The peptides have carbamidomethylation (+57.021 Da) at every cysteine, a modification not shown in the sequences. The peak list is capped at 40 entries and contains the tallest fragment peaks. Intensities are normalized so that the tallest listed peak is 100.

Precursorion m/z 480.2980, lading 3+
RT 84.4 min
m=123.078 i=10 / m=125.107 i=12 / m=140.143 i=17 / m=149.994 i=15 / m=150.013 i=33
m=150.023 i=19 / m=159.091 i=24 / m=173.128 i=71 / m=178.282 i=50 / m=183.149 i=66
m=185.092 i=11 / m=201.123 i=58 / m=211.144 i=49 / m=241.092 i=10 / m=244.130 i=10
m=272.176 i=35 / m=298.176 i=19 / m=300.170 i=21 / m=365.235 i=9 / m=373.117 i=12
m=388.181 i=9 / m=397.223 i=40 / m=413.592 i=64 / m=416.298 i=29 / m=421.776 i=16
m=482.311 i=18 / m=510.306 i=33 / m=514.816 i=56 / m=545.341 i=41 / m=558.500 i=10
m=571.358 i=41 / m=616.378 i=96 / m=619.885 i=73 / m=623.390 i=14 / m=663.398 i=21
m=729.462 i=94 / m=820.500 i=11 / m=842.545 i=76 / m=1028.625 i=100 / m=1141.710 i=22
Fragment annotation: 416.30 (y3) | 545.34 (y4) | 616.38 (y5) | 729.46 (y6) | 365.24 (y6++) | 842.55 (y7) | 421.78 (y7++) | 1028.63 (y8) | 514.82 (y8++) | 1141.71 (y9) | 571.36 (y9++) | 619.89 (y10++) | 413.59 (y10+++) | 663.40 (y11++) | 201.12 (b2) | 298.18 (b3) | 173.13 (a2) | 183.15 (internal-PL-CO) | 185.09 (internal-SP) | 211.14 (internal-PL) | 272.18 (internal-LW-CO) | 300.17 (internal-LW) | 397.22 (internal-PLW) | 510.31 (internal-PLWL) | 623.39 (internal-PLWLL) | 159.09 (immonium W)
Peptide: LSPLWLLAELRK (99%)
Mods: none
Molecular formula: C69H115N17O16
Calculated monoisotopic mass: 1437.8708 Da
Mass error: +1.0 ppm
Matched intensity: 83%
Backbone bonds with an ion: 9 of 11
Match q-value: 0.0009
Source protein: Serine/threonine-protein kinase 11-interacting protein (STK11IP, Q8N1F8)
Position in protein: 272-283
Taxon: Homo sapiens
Measured neutral mass: 1437.872 Da
Peptide ends: one end was not made by the enzyme
Stretches of unproven order: L10-K12

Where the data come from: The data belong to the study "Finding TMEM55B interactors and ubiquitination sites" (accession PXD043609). Species of origin: Homo sapiens. Sample details: strain: U2OS; material: cells; genotype: overexpression of TMEM55B-GFP; extract: GFP immunoprecipitation, gel bands. Protease for the digest: trypsin. Acquisition: HCD on Orbitrap Fusion Lumos.